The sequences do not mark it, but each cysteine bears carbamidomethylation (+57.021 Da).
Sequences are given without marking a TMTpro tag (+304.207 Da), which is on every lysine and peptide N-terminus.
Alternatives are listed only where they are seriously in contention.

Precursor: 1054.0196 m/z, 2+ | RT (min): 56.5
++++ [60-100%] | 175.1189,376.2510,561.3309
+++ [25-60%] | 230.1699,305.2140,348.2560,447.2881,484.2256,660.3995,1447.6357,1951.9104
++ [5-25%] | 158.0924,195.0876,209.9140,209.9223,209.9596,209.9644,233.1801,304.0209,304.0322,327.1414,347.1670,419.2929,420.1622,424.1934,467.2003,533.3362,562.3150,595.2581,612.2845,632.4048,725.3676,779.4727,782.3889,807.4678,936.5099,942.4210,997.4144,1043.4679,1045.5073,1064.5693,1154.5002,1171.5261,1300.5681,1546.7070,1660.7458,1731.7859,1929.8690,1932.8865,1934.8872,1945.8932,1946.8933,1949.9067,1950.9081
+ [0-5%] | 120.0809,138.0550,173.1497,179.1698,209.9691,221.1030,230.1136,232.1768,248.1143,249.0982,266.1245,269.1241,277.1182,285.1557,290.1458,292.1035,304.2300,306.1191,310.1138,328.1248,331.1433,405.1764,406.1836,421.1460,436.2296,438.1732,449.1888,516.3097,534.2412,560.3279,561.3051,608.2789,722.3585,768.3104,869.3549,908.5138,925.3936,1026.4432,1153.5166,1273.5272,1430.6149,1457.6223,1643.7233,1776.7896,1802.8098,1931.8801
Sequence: AANVFEQTCGLQHGDR (secure, 99%)
Modified residues: only the fixed ones
Formula: C82[13C]7H140N26[15N]2O29S
Error: +0.4 ppm
Bond coverage: 15 of 15
Observed mass: 2106.025 Da
Fragment assignments:
imm(F) 120.0809
y1-NH3 158.0924
y1 175.1189
internal HG 195.0876
internal QT 230.1136
internal QH 266.1245
internal FE 277.1182
internal ANV 285.1557
y2 290.1458
whole tag 305.2140
internal HGD 310.1138
internal CGL 331.1433
y3 347.1670
a1 348.2560
b1 376.2510
internal FEQ 405.1764
a2 419.2929
internal GLQH 436.2296
internal QHGD 438.1732
b2 447.2881
y4-NH3 467.2003
y4 484.2256
a3 533.3362
b3 561.3309
y5-NH3 595.2581
y5 612.2845
a4 632.4048
b4 660.3995
y6 725.3676
a5 779.4727
y7 782.3889
b5 807.4678
a6 908.5138
y8-NH3 925.3936
b6 936.5099
y8 942.4210
y9-NH3 1026.4432
y9 1043.4679
precursor-NH3++ 1045.5073
b7 1064.5693
y10-H2O 1153.5166
y10-NH3 1154.5002
y10 1171.5261
y11 1300.5681
y12-NH3 1430.6149
y12 1447.6357
y13 1546.7070
y14-NH3 1643.7233
y14 1660.7458
y15 1731.7859

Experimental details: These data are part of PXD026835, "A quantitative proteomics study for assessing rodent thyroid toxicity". Sample origin: Rattus norvegicus. Experimental condition: strain: Wistar (RjHan:WI), male; material: liver; fraction: 2. Proteins were subjected to digestion with trypsin. The measurements used Q Exactive HF as the mass spectrometer and HCD for fragmentation.